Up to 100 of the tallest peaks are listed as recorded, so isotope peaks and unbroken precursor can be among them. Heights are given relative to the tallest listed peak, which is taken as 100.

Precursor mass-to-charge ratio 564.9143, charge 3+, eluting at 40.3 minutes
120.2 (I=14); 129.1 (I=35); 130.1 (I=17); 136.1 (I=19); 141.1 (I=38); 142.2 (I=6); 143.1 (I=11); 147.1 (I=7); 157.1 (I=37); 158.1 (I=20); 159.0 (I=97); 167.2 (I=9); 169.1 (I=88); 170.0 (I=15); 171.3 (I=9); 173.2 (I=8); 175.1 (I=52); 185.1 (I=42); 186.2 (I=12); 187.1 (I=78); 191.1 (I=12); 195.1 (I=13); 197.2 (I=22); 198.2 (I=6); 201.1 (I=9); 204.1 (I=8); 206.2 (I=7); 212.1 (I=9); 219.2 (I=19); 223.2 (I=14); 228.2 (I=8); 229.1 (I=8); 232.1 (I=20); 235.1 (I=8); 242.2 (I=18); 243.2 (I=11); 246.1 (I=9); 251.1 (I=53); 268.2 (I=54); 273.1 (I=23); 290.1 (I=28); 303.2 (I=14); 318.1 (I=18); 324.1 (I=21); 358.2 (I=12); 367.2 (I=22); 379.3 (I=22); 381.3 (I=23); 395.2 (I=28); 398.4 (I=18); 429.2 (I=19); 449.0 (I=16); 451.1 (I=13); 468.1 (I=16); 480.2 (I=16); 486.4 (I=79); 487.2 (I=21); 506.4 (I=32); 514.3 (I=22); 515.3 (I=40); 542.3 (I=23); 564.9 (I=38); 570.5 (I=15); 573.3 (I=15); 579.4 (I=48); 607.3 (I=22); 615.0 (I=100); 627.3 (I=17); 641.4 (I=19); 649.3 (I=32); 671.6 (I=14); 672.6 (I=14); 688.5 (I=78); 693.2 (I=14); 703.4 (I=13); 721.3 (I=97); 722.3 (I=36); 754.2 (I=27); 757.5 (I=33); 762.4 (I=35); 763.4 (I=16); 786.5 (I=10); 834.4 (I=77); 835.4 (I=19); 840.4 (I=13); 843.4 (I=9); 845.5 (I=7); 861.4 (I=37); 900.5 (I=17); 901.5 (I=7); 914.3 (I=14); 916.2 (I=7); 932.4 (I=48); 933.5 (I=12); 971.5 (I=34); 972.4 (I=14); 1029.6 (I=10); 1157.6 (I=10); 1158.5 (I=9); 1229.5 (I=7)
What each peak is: {"175.1": "y1 +R", "290.1": "y2 +D", "506.4": "y4 +SE", "607.3": "y5 +T", "721.3": "y6 +N", "834.4": "y7 +I", "971.5": "y8 +H", "486.4": "y8++", "1157.6": "y10 +GE", "579.4": "y10++", "615.0": "y11++ +A", "688.5": "y12++ +F", "187.1": "b2 +DA", "318.1": "b3 +M", "157.1": "y1-H2O", "273.1": "y2-NH3", "159.0": "a2", "120.2": "imm. F", "835.4": "y7 iso1", "1158.5": "y10 iso1"}
Candidates:
* DAMFAGEHINTSEDR, secure
Mods: none
From protein: Glucose-6-phosphate isomerase (pgi, A0R3N9)
Location: 78-92
Taxon: Mycolicibacterium smegmatis

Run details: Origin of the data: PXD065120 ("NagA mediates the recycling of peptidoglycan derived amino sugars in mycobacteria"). The material is from Mycolicibacterium smegmatis. Experimental condition: material: whole cells; medium: Middlebrook 7H9; time: mid-exponential phase (OD600 0.8); genotype: wild type. enzyme=trypsin. What were the spectra measured on? Orbitrap Fusion. Expect fragment mass errors of up to 0.5 m/z.